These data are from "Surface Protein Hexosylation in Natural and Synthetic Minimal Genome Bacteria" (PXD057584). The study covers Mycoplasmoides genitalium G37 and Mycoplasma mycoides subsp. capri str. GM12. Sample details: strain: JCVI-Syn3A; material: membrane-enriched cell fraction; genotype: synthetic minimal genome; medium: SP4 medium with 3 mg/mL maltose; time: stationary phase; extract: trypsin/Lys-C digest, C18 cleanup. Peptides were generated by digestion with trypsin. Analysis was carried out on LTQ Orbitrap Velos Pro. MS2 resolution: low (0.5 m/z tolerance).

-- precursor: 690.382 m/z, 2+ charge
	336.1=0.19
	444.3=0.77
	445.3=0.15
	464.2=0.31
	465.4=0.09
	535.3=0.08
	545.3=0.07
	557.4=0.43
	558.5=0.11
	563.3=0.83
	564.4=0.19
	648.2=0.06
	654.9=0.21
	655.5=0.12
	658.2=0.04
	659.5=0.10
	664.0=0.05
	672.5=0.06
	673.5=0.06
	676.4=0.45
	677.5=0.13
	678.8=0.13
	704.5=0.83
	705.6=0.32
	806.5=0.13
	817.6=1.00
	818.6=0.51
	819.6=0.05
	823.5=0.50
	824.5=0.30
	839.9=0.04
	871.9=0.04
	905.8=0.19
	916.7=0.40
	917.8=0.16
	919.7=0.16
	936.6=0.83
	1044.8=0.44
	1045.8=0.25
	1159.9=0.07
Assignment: (+57.02)-YDQVIFLPISK
Posterior probability: 0.70
Alternative assignments: YD(+57.02)QVIFLPISK (0.15); something unlisted (0.15)
Too few site-determining ions to place the modification firmly.
Measured neutral mass: 1378.749 Da
Fragment assignments, taking the likeliest candidate: 336.1 b2, 444.3 y4, 445.3 y4 M+1, 464.2 b3, 465.4 b3 M+1, 535.3 a4, 545.3 b4-H2O, 557.4 y5, 558.5 y5 M+1, 563.3 b4, 564.4 b4 M+1, 658.2 b5-H2O, 676.4 b5, 677.5 b5 M+1, 704.5 y6, 705.6 y6 M+1, 806.5 b6-NH3, 817.6 y7, 818.6 y7 M+1, 823.5 b6, 824.5 b6 M+1, 916.7 y8, 917.8 y8 M+1, 936.6 b7, 1044.8 y9, 1045.8 y9 M+1, 1159.9 y10